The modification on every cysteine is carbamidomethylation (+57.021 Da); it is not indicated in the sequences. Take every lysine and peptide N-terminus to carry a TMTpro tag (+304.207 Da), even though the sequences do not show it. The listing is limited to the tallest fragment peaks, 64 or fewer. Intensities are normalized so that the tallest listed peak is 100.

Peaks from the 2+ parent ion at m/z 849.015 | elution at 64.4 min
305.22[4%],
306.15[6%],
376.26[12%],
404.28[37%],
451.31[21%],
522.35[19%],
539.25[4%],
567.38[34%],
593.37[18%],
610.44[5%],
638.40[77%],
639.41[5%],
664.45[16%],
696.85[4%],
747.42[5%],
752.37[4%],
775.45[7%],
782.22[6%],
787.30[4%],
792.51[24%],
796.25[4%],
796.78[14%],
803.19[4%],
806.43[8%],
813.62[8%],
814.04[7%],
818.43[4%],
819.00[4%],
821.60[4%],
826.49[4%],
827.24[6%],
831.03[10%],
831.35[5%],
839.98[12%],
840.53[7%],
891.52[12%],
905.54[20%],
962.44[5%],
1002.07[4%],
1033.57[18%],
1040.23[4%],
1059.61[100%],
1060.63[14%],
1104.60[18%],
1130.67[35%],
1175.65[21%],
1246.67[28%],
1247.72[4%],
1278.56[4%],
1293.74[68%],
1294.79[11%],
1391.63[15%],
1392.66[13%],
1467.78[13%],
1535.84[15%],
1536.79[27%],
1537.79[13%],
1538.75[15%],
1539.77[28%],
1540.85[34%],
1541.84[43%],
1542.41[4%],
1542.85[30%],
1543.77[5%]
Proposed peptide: VYAPAVQAAAK
Confidence: 0.99
Not ruled out: none close
Modifications: only the fixed ones; Monoisotopic mass: 1696.0169 Da; Explained intensity: 63%; Bonds covered: 9 of 10; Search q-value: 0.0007; Protein: Nucleoside ABC transporter, periplasmic nucleoside-binding protein (KY5_5017, A0A291QF21); Observed mass: 1696.015 Da; Termini: one end was not made by the enzyme
Marked peaks: a1 = 376.26 | b1 = 404.28 | y1 = 451.31 | y2 = 522.35 | a2 = 539.25 | b2 = 567.38 | y3 = 593.37 | a3 = 610.44 | b3 = 638.40 | b3 13C = 639.41 | y4 = 664.45 | y5-NH3 = 775.45 | y5 = 792.51 | b5 = 806.43 | p-H2O^2+ = 839.98 | y6 = 891.52 | b6 = 905.54 | b7 = 1033.57 | y8 = 1059.61 | y8 13C = 1060.63 | b8 = 1104.60 | y9 = 1130.67 | b9 = 1175.65 | b10 = 1246.67 | b10 13C = 1247.72 | y10 = 1293.74 | y10 13C = 1294.79

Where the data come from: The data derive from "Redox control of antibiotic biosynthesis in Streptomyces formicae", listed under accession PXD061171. Species: Streptomyces formicae. Experimental condition: material: whole-cell biomass; medium: SFM agar; time: 5 days growth. The proteins underwent trypsin digestion. Instrument: Orbitrap Eclipse, CID. Fragment tolerance: 0.5 m/z.